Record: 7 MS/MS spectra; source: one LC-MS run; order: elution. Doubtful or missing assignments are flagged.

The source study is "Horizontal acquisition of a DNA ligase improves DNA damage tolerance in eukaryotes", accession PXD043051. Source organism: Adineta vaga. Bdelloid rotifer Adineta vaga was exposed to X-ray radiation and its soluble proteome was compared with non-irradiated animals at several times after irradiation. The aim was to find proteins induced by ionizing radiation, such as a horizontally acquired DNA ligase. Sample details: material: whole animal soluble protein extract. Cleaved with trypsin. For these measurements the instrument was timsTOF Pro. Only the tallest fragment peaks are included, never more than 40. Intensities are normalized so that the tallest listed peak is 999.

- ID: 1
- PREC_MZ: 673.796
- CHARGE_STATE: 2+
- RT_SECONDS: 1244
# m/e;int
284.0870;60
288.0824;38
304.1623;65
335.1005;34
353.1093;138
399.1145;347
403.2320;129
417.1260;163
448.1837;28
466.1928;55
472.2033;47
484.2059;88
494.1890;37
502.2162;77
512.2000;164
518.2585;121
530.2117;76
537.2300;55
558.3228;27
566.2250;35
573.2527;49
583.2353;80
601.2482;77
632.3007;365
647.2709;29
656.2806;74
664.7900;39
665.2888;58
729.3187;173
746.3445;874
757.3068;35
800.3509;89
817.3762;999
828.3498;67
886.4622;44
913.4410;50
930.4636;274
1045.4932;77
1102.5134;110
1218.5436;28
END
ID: EDGDLANNDAE(me)R(me), 60%; EDGDLANND(me)AE(me)R, 25%
The site of the modification is ambiguous.
Peaks accounted for under the best match: 403.2320 y3; 518.2585 y4; 632.3007 y5; 746.3445 y6; 817.3762 y7; 930.4636 y8; 1045.4932 y9; 1102.5134 y10; 417.1260 b4; 530.2117 b5; 601.2482 b6; 729.3187 y6-NH3; 800.3509 y7-NH3; 913.4410 y8-NH3; 284.0870 b3-H2O; 399.1145 b4-H2O; 512.2000 b5-H2O; 583.2353 b6-H2O; 502.2162 a5; 573.2527 a6; 664.7900 parent-H2O++; 665.2888 parent-NH3++; 288.0824 internal DGD

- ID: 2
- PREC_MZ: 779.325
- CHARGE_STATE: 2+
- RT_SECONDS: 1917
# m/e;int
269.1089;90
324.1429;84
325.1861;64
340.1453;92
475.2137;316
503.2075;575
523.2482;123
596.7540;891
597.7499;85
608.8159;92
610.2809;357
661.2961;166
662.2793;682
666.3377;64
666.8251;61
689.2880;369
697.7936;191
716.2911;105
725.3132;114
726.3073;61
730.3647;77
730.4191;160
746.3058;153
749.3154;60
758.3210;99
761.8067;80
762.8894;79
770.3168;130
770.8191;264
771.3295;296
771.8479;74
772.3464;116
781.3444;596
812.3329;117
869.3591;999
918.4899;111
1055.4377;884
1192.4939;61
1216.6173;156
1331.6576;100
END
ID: YAMHWGSDSSSSSR, 99%
Peaks accounted for: 523.2482 y5; 610.2809 y6; 725.3132 y7; 812.3329 y8; 869.3591 y9; 1055.4377 y10; 1192.4939 y11; 596.7540 y11++; 662.2793 y12++; 697.7936 y13++; 503.2075 b4; 689.2880 b5; 746.3058 b6; 475.2137 a4; 661.2961 a5; 770.3168 parent-H2O++; 770.8191 parent-NH3++; 269.1089 internal MH; 340.1453 internal AMH

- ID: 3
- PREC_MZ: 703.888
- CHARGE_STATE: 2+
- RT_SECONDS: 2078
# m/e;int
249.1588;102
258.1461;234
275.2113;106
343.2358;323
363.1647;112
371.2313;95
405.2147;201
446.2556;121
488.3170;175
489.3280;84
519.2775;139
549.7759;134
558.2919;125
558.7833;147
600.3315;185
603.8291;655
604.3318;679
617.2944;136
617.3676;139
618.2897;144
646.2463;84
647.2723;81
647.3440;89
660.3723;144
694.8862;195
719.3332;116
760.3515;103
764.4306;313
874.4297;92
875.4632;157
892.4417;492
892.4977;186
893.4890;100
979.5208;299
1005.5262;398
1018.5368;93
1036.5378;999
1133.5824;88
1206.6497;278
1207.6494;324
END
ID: SLGLGSQFENVKK, 99%
Peaks accounted for: 275.2113 y2; 488.3170 y4; 617.3676 y5; 764.4306 y6; 892.4977 y7; 979.5208 y8; 1036.5378 y9; 1206.6497 y11; 603.8291 y11++; 660.3723 y12++; 258.1461 b3; 371.2313 b4; 600.3315 y5-NH3; 875.4632 y7-NH3; 1018.5368 y9-H2O; 343.2358 a4; 694.8862 parent-H2O++; 363.1647 internal SQF; 604.3318 y11++ 13C; 1207.6494 y11 13C

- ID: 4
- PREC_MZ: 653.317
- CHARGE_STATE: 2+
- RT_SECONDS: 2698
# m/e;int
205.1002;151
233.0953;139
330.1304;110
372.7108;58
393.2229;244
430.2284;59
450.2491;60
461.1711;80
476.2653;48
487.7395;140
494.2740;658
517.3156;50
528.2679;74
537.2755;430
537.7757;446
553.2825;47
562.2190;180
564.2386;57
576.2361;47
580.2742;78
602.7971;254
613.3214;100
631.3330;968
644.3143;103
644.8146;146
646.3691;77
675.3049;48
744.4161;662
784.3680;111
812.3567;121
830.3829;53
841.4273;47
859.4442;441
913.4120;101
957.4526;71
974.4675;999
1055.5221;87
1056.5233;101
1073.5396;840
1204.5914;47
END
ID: none found

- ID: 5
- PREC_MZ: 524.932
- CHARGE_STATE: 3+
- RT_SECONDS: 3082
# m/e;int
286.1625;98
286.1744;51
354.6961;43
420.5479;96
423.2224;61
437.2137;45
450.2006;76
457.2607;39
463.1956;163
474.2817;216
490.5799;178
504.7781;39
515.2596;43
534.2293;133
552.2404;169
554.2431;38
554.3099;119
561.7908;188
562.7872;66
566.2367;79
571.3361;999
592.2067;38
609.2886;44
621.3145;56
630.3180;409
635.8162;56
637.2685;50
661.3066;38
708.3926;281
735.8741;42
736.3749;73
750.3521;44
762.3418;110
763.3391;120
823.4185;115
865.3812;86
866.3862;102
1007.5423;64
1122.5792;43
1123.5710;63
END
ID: MT(-h2o)VHDALDHPWLR, 85%
Peaks accounted for: 474.2817 y3; 571.3361 y4; 286.1744 y4++; 708.3926 y5; 354.6961 y5++; 823.4185 y6; 1007.5423 y8; 1122.5792 y9; 561.7908 y9++; 630.3180 y10++; 420.5479 y10+++; 566.2367 b5; 637.2685 b6; 750.3521 b7; 865.3812 b8; 457.2607 y3-NH3; 554.3099 y4-NH3; 621.3145 y10-H2O++; 286.1625 a3; 437.2137 internal HDAL

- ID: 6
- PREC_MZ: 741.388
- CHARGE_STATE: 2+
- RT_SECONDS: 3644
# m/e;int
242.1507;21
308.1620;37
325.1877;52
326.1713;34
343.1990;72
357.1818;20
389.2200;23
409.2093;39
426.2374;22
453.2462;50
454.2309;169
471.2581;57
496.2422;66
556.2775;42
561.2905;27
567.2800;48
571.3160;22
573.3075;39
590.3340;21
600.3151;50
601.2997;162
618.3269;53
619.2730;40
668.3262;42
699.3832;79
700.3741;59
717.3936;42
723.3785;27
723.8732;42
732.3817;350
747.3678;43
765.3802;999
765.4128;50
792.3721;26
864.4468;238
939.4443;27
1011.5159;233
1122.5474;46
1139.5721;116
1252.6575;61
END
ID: QTLQFVPTASFDK, 75%
Peaks accounted for: 409.2093 y3; 496.2422 y4; 567.2800 y5; 668.3262 y6; 765.3802 y7; 864.4468 y8; 1011.5159 y9; 1139.5721 y10; 1252.6575 y11; 343.1990 b3; 471.2581 b4; 618.3269 b5; 717.3936 b6; 747.3678 y7-H2O; 1122.5474 y10-NH3; 561.2905 y10-H2O++; 325.1877 b3-H2O; 326.1713 b3-NH3; 453.2462 b4-H2O; 454.2309 b4-NH3; 600.3151 b5-H2O; 601.2997 b5-NH3; 699.3832 b6-H2O; 700.3741 b6-NH3; 590.3340 a5; 732.3817 parent-H2O++; 242.1507 internal LQ; 389.2200 internal LQF; 619.2730 internal PTASFD

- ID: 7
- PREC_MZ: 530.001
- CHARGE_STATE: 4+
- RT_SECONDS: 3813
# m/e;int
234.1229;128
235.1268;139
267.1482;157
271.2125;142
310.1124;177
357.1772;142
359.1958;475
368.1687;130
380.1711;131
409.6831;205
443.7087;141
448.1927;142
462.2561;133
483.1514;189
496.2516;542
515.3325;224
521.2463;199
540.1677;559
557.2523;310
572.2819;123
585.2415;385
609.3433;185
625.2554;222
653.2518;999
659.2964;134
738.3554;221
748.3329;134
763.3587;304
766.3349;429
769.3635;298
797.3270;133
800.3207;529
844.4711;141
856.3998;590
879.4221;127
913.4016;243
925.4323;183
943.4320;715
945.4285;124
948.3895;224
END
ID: FFLGHDDN(deam)IISSC(cam)LHPDK at M+1, 85%; FFLGHDDNIISSC(cam)LHPDK at M+2, 5%
The 1 Da shift has two readings: isotope or deamidation.
Peaks accounted for under the best match: 359.1958 y3; 496.2516 y4; 609.3433 y5; 769.3635 y6; 856.3998 y7; 943.4320 y8; 925.4323 y8-H2O; 267.1482 a2; 310.1124 internal GHD; 483.1514 internal HDDN(deam)